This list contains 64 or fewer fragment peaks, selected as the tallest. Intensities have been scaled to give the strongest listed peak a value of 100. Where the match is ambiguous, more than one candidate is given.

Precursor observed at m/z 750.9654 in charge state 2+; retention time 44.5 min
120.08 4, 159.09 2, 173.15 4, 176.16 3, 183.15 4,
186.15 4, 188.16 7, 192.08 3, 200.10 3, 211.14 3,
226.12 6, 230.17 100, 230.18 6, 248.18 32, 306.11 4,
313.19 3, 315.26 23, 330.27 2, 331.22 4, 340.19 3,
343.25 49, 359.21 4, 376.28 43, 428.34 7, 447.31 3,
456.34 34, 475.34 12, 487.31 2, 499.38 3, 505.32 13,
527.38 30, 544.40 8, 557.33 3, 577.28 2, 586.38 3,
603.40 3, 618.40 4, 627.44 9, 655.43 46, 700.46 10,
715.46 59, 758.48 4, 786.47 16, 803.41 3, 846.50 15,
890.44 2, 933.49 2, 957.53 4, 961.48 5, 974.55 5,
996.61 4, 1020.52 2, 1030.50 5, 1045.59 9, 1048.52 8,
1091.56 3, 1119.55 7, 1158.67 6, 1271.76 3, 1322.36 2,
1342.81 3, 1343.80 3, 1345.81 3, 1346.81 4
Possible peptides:
1. (+229.16)-LLAQMPLEK(+229.16) [near certain, 99%]
Modified residues: a TMT 6/10/11-plex tag on the N-terminus and a TMT 6/10/11-plex tag on K9; Chemical formula: C63[13C]8H123N13[15N]2O17S; Share of listed intensity explained: 73%; From protein: FRY microtubule binding protein (Fry, A0A096MKB4); Residues: 2114-2122; Species: Rattus norvegicus; Order taken from the database: none
Fragment matches: 183.15 (int. PL-CO), 200.10 (int. AQ), 211.14 (int. PL), 230.17 (intact tag), 313.19 (int. LAQ), 315.26 (a1), 340.19 (int. PLE), 343.25 (b1), 376.28 (y1), 428.34 (a2), 456.34 (b2), 487.31 (y2-H2O), 499.38 (a3), 505.32 (y2), 527.38 (b3), 618.40 (y3), 627.44 (a4), 655.43 (b4), 715.46 (y4), 758.48 (a5), 786.47 (b5), 846.50 (y5), 957.53 (y6-NH3), 974.55 (y6), 996.61 (b7), 1045.59 (y7), 1158.67 (y8)

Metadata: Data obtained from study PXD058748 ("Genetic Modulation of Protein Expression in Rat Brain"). Species of origin: Rattus norvegicus. Digestion protease: trypsin. Acquisition: HCD on Orbitrap Fusion.